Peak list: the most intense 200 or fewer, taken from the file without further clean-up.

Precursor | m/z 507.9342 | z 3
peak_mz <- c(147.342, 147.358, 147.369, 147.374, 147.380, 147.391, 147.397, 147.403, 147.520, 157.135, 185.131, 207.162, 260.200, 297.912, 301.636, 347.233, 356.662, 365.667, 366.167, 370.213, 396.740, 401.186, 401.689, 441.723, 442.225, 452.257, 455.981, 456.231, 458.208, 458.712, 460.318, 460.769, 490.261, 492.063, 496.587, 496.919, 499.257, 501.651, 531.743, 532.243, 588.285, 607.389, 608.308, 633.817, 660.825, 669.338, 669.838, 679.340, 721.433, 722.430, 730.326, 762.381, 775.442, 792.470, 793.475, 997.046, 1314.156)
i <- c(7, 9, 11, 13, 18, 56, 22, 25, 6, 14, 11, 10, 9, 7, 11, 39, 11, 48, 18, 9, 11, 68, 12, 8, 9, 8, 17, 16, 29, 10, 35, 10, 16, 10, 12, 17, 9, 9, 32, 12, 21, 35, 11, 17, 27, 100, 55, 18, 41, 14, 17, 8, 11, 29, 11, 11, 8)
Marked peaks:
- y2, 260.200
- y3, 347.233
- y4, 460.318
- y5, 607.389
- y6, 721.433
- y7, 792.470
- y7^2+, 396.740
- y8^2+, 460.769
- y11^2+, 633.817
- y12^2+, 669.338
- b2, 185.131
- b4, 370.213
- b5, 499.257
- b7, 730.326
- y7-17, 775.442
- y8-17^2+, 452.257
- y12-17^2+, 660.825
- a2, 157.135
- y12^2+ 13C, 669.838
- y6 13C, 722.430
- y7 13C, 793.475
Candidate peptides:
1. AIANECQANFISIK (confidence 99%)
PTMs: none
Precursor error: +9.9 ppm
Backbone bonds with an ion: 11 of 13
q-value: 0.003
From protein: Transitional endoplasmic reticulum ATPase (VCP, P55072)
Protein positions: 530-543
Neutral mass: 1520.781 Da
Residues the ladder does not order: A1-I2, I13-K14

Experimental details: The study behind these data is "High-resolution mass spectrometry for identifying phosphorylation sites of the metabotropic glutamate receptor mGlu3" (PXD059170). The sample is from Homo sapiens. Experimental condition: strain: HEK293F; material: purified mGlu3-beta-arrestin1-scFv30 protein complex; genotype: co-expression of FLAG-mGlu3, beta-arrestin1-scFv30 and GRK2; medium: SMM293-TII expression medium; time: 48 h post-transfection; extract: Fe-NTA phosphopeptide enrichment of tryptic digest. Digestion enzyme: trypsin. Which instrument and fragmentation? Orbitrap Fusion and CID.